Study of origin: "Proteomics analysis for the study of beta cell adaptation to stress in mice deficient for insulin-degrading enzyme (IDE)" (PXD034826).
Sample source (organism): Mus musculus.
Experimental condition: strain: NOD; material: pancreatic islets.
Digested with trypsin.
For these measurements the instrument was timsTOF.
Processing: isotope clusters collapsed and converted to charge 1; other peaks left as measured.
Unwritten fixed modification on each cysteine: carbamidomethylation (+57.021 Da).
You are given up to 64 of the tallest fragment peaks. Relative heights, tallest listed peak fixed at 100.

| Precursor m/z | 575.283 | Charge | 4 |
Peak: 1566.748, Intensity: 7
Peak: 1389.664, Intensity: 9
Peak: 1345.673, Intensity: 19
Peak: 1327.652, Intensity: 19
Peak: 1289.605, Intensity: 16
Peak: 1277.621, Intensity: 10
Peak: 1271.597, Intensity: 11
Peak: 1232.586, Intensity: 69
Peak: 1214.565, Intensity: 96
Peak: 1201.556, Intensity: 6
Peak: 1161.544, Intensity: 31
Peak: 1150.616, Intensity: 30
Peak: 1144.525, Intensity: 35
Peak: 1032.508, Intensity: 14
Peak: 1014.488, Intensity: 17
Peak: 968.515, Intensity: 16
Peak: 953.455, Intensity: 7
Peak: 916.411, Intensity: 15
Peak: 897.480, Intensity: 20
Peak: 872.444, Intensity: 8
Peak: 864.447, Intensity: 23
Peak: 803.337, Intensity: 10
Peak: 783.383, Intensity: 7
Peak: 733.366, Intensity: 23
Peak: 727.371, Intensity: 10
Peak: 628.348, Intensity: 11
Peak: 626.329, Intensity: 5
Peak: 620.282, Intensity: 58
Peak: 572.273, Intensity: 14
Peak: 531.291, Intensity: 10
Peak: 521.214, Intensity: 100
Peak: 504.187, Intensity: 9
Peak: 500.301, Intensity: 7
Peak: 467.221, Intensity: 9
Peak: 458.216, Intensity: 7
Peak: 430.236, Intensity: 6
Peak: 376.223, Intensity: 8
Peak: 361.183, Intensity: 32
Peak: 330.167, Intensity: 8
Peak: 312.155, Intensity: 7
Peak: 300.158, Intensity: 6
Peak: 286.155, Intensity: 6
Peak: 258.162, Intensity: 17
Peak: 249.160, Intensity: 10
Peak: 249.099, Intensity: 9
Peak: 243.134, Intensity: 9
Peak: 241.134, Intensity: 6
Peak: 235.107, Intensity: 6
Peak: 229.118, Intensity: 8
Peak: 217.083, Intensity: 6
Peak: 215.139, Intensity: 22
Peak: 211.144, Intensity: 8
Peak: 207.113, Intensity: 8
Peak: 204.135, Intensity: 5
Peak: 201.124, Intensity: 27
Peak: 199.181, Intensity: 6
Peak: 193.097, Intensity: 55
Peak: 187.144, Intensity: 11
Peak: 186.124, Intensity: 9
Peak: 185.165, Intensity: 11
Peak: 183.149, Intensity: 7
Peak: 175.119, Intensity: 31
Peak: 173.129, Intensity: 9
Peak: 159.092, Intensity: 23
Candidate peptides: no reliable match
Observed mass: 2297.103 Da